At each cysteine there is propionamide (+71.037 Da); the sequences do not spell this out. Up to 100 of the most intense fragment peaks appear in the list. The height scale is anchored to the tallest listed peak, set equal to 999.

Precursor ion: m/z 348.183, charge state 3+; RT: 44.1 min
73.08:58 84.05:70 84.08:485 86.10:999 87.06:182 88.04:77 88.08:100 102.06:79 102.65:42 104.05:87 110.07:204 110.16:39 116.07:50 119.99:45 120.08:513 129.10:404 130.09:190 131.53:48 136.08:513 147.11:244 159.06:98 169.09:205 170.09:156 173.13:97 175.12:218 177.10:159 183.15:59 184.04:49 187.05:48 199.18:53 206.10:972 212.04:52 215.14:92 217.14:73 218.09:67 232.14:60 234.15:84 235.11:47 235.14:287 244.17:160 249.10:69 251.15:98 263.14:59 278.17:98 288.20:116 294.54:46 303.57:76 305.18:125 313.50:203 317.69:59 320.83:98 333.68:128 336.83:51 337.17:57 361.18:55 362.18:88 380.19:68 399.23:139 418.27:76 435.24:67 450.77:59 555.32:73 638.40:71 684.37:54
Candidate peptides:
1) NMLEHLASK (confidence 99%)
Formula: C44H75N13O14S | Backbone bonds with an ion: 7 of 8 | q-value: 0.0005 | From protein: Neutral alpha-glucosidase AB (GANAB, F1N6Y1) | Protein positions: 473-481 | Protein's organism: Bos taurus | Precursor neutral mass: 1041.527 Da | Residues whose order the peaks leave open: N1-M2
Marked peaks: y1 = 147.11, y2 = 234.15, y3 = 305.18, y4 = 418.27, y5 = 555.32, y5++ = 278.17, y6 = 684.37, y7++ = 399.23, y1-H2O = 129.10, y1-NH3 = 130.09, y6-H2O++ = 333.68, a1 = 87.06, a2 = 218.09, internal-LEH-H2O = 362.18, internal-LEH = 380.19, imm E-H2O = 84.05, imm K-NH3 = 84.08, imm L/I = 86.10, imm E = 102.06, imm M = 104.05, imm H = 110.07

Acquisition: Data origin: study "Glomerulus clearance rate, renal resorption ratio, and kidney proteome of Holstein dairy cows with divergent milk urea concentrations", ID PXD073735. The specimen is from Bos taurus. The digesting enzyme was trypsin. Mass spectrometer: Q Exactive HF.